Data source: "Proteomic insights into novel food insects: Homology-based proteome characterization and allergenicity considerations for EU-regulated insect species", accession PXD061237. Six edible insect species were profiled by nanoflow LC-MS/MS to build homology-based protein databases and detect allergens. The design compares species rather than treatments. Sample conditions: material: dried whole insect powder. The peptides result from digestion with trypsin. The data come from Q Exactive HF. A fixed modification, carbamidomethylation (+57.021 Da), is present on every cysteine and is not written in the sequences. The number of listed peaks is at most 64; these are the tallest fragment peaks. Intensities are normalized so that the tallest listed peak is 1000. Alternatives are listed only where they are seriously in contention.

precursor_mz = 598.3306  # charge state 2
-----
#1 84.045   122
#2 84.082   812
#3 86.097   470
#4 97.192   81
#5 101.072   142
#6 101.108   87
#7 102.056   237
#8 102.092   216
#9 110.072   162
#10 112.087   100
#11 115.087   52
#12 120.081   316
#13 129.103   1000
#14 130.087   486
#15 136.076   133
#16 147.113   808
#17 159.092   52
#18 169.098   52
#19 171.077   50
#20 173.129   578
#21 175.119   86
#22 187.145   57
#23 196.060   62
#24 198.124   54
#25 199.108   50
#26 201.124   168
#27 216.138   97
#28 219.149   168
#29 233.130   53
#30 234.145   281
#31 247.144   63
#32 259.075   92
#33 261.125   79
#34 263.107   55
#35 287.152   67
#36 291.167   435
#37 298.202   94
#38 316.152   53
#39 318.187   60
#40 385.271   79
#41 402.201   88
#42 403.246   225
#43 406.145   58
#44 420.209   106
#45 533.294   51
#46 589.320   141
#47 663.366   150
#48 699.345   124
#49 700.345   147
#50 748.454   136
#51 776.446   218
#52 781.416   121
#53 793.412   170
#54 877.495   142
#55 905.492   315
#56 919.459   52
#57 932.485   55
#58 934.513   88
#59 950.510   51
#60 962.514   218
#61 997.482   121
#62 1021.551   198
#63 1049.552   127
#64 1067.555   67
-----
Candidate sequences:
* VFRPYLEGSK: 0.99
Molecular formula: C56H86N14O15 | Calculated monoisotopic mass: 1194.6397 Da | Share of listed intensity explained: 73% | Bonds covered: 7 of 9 | Observed mass: 1194.647 Da | Order taken from the database: V1-F2, P4-Y5
Peak identities: y(1) (147.113), y(2) (234.145), y(3) (291.167), y(4) (420.209), y(5) (533.294), y(7) (793.412), b(2) (247.144), b(3) (403.246), b(5) (663.366), b(6) (776.446), b(7) (905.492), b(8) (962.514), b(9) (1049.552), y(1)-H2O (129.103), y(1)-NH3 (130.087), y(2)-H2O (216.138), y(4)-H2O (402.201), y(8)-NH3 (932.485), a(2) (219.149), a(6) (748.454), a(7) (877.495), a(8) (934.513), a(9) (1021.551), p-H2O 2+ (589.320), int. PY-CO (233.130), int. PY (261.125), immonium E-H2O (84.045), immonium K-NH3 (84.082), immonium L/I (86.097), immonium K (101.108), immonium E (102.056), immonium R-NH3 (112.087), immonium F (120.081), immonium Y (136.076)